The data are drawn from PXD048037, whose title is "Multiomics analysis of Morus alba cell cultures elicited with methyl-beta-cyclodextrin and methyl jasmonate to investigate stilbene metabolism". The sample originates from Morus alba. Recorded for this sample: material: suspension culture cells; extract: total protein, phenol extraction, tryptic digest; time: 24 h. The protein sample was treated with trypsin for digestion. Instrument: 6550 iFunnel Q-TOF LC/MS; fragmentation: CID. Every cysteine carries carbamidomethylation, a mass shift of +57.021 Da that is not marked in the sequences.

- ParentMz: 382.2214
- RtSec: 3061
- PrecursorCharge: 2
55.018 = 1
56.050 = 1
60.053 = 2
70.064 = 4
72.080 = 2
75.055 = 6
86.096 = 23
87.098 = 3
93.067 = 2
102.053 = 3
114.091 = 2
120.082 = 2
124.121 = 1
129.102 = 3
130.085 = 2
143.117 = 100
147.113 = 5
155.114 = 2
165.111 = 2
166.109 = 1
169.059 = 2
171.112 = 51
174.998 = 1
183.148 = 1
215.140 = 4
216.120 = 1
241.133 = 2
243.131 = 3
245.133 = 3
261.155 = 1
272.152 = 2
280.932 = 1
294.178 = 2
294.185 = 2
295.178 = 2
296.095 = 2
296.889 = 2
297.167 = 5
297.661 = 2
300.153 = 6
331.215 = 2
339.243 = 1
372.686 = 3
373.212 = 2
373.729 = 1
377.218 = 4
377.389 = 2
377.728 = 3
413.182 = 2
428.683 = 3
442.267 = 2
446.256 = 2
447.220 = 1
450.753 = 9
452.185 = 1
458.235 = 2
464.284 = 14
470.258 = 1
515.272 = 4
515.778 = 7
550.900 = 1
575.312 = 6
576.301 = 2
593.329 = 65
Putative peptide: GIEGLFK
ID confidence: fair
Lower-ranked matches: none close
Peak labels:
- 86.096: L/I immonium
- 87.098: L/I immonium isotope
- 102.053: E immonium
- 120.082: F immonium
- 129.102: y1-H2O
- 130.085: y1-NH3
- 143.117: a2
- 147.113: y1
- 171.112: b2
- 243.131: internal IE
- 294.178: y2
- 297.167: y5^2
- 300.153: b3
- 373.212: parent-H2O^2
- 442.267: a5
- 447.220: internal EGLF
- 464.284: y4
- 470.258: b5
- 575.312: y5-H2O
- 576.301: y5-NH3
- 593.329: y5